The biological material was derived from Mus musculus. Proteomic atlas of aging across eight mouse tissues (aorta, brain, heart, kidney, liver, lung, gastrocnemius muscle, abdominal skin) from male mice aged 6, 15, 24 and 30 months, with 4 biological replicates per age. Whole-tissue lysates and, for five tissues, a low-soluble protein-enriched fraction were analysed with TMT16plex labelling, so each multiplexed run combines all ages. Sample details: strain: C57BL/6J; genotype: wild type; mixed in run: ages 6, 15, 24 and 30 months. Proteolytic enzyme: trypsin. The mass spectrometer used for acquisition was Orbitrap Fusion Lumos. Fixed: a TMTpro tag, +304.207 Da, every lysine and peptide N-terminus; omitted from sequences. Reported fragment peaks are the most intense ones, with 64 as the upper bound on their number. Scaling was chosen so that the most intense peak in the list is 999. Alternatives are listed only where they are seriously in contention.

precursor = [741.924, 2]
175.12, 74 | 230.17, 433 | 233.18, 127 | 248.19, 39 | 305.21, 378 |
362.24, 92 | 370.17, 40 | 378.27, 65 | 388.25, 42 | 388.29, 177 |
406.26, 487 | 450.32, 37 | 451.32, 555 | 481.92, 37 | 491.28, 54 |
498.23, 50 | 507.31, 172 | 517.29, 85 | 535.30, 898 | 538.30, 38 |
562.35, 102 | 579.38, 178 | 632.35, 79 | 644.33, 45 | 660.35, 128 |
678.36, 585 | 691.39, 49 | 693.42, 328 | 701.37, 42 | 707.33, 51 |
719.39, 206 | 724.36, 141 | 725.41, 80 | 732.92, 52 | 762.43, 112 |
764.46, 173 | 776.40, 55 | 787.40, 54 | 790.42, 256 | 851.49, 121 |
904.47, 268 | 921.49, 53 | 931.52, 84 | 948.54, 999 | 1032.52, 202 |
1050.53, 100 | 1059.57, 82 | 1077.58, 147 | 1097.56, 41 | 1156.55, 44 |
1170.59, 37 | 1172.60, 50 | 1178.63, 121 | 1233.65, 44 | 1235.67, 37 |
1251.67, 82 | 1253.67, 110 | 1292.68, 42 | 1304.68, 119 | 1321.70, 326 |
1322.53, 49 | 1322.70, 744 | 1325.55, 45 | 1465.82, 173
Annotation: y1 +K 451.32 | y2 +Q 579.38 | y3 +N 693.42 | y4 +A 764.46 | y5 +S 851.49 | y6 +P 948.54 | y7 +E 1077.58 | b1 +T 406.26 | b2 +E 535.30 | b3 +P 632.35 | b4 +S 719.39 | b5 +A 790.42 | b6 +N 904.47 | b7 +Q 1032.52 | y2-NH3 562.35 | y6-NH3 931.52 | y7-H2O 1059.57 | b2-H2O 517.29 | b4-H2O 701.37 | a1 378.27 | a2 507.31 | a4 691.39 | a5 762.43 | precursor-H2O++ 732.92 | int(PSAN) 370.17 | int(PSANQ) 498.23 | cleaved tag 305.21
Best candidate: TEPSANQK, probability 0.99
Theoretical neutral mass: 1481.8335 Da; Species: Mus musculus